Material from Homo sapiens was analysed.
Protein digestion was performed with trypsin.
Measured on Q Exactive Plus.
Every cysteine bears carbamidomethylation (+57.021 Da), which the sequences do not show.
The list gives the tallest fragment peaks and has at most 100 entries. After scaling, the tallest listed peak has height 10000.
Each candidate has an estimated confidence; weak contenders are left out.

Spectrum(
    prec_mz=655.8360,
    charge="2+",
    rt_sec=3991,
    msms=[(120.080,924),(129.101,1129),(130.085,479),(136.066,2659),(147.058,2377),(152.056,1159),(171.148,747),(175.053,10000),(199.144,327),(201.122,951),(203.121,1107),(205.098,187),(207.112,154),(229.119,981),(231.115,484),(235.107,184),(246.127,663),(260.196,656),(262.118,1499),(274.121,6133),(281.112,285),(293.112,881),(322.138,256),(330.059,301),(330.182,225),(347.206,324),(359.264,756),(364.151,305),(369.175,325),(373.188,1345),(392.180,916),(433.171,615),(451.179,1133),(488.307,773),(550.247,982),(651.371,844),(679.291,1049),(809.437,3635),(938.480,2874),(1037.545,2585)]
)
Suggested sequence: [Carbamyl]-MVVESAYEVIK
ID confidence: very likely, 90%
Mods: carbamylation on the N-terminus
Calculated mass: 1309.6588 Da
Intensity explained: 77%
Cleavages seen: 8 of 10
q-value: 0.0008
Protein: L-lactate dehydrogenase B chain (LDHB, P07195)
Organism: Homo sapiens
Residues whose order the peaks leave open: S5-A6, I10-K11
Explained peaks: y1-H2O = 129.101 | y1-NH3 = 130.085 | a1 = 147.058 | internal VV-CO = 171.148 | b1 = 175.053 | internal VV = 199.144 | internal VE-CO = 201.122 | internal AY-CO = 207.112 | internal VE = 229.119 | internal AY = 235.107 | a2 = 246.127 | y2 = 260.196 | b2 = 274.121 | internal YE = 293.112 | internal SAY = 322.138 | y3 = 359.264 | internal AYE = 364.151 | b3 = 373.188 | internal YEV = 392.180 | internal ESAY = 451.179 | y4 = 488.307 | y5 = 651.371 | y7 = 809.437 | y8 = 938.480 | y9 = 1037.545